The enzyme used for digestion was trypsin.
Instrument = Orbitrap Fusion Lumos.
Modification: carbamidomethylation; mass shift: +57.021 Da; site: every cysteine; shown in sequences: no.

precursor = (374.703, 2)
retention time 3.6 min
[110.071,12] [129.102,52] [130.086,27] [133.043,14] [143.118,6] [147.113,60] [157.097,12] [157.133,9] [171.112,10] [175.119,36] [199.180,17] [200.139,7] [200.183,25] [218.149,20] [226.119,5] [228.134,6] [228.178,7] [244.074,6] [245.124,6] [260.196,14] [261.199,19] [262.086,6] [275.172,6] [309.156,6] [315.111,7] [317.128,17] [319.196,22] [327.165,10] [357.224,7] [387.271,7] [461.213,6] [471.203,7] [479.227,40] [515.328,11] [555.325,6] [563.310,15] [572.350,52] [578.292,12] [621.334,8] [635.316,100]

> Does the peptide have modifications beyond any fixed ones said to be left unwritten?
No.

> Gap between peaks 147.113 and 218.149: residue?
The spacing of 71.036 matches alanine (A), whose residue mass is 71.037.

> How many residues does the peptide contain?
7 amino acid residues.

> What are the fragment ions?
147.11 y1
218.15 y2
319.20 y3
479.23 y4
578.29 y5
635.32 y6
171.11 b2
129.10 y1-H2O
130.09 y1-NH3
200.14 y2-H2O
461.21 y4-H2O
309.16 y6-H2O++
143.12 a2
157.10 int GV
244.07 int CT-H2O
262.09 int CT
317.13 int GVC
133.04 imm. C(cam)

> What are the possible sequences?
IGVCTAK
How sure: 99%

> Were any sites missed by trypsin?
None present.